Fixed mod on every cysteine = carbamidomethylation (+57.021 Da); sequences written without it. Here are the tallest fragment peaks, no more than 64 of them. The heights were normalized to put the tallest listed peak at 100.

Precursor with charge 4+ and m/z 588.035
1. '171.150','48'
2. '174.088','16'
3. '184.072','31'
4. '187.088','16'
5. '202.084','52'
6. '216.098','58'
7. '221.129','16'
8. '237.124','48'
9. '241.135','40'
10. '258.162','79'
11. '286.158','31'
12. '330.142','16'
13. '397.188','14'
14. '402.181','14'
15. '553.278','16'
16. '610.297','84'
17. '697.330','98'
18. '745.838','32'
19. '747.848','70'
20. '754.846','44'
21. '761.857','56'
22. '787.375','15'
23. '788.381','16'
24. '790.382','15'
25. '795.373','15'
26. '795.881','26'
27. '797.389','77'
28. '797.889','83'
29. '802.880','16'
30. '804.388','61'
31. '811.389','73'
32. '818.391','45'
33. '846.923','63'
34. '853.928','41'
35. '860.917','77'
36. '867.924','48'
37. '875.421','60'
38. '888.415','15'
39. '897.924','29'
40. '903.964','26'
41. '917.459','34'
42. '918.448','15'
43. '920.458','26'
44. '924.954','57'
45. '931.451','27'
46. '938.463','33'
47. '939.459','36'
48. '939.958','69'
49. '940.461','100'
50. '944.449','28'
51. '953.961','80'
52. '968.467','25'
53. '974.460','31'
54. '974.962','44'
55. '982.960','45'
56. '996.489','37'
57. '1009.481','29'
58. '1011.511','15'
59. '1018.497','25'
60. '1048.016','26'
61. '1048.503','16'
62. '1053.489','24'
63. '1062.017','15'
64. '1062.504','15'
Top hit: unidentified
Measured neutral mass: 2348.111 Da

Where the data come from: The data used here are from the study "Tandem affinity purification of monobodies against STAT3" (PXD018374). Origin (species): Homo sapiens. Tandem affinity purification of tagged monobodies against STAT3 from two human leukemia cell lines to test target specificity. Each lane of the SDS-PAGE gel was cut into 4 slices, giving 16 samples. The design is an affinity-enrichment experiment using two monobodies in Jurkat and K562 cells. The data come from Q Exactive.